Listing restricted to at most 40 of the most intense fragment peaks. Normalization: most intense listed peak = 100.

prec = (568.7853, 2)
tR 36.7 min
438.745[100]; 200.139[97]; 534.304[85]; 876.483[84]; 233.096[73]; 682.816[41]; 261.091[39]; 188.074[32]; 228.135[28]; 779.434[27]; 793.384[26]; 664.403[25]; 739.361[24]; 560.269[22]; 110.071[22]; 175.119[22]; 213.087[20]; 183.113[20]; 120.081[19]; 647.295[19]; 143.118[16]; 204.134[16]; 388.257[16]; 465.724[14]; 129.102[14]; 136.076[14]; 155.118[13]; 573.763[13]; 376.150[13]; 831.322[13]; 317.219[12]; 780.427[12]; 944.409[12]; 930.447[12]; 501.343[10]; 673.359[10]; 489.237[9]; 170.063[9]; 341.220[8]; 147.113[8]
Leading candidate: MEPDYLALGK (0.99)
Mods: none
Elemental formula: C51H81N11O16S
Calculated mass: 1135.5583 Da
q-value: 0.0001
Order not shown by the fragments: M1-E2
Ion assignments:
  147.11 y1
  204.13 y2
  317.22 y3
  388.26 y4
  501.34 y5
  664.40 y6
  779.43 y7
  876.48 y8
  438.75 y8++
  261.09 b2
  129.10 y1-H2O
  233.10 a2
  560.27 prec-NH3++
  213.09 internal PD
  376.15 internal PDY
  489.24 internal PDYL
  673.36 internal PDYLAL
  136.08 immonium Y

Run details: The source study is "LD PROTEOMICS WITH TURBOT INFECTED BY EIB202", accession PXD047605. Sample: Scophthalmus maximus. Conditions of this sample: material: liver lipid droplets; time: 48 hours post-injection; treatment: PBS injection (control). Digestion enzyme: trypsin. Run on Q Exactive HF, fragmented with HCD.